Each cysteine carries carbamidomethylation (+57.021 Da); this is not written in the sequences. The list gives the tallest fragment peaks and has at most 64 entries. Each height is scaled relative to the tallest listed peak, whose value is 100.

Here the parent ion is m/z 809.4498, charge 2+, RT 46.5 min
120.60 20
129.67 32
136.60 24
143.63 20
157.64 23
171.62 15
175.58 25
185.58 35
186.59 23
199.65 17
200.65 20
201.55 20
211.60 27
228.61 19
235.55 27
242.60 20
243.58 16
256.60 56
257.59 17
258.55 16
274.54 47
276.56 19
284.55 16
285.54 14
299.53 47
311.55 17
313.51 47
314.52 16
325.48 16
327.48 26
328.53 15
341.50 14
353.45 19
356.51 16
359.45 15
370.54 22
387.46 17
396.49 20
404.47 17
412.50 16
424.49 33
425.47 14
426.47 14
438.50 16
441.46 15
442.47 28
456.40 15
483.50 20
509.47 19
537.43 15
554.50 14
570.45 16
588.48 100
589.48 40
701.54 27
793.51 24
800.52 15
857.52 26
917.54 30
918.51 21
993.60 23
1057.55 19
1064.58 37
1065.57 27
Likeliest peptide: AALANLFSELPSKEK
Confidence: 0.65
Competing matches: AALANIFSELPSKEK (confidence 0.35)
The I/L forms fit the peaks equally well.
Fragment ions for the first candidate: 327.48 is b4; 404.47 is y3; 441.46 is b5; 537.43 is b6-NH3; 554.50 is b6; 570.45 is y5-H2O; 588.48 is y5; 589.48 is y5 isotope; 701.54 is y6 or b7; 800.52 is prec-H2O^2; 917.54 is y8 or b9; 1064.58 is y9; 1065.57 is y9 isotope

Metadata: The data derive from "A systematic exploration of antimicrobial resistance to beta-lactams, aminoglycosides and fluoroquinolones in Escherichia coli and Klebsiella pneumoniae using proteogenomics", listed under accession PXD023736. Sample origin: Escherichia coli. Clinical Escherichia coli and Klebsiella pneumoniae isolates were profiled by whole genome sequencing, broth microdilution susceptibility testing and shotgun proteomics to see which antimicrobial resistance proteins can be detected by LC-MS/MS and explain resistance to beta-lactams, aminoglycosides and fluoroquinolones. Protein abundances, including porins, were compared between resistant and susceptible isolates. Experimental condition: material: cell pellet; medium: Mueller-Hinton II broth; time: overnight culture. Digestion was done with trypsin. The peptide ions were fragmented by HCD; the mass spectrometer was Orbitrap Fusion Lumos. Fragment masses are of low resolution, good to about 0.5 m/z.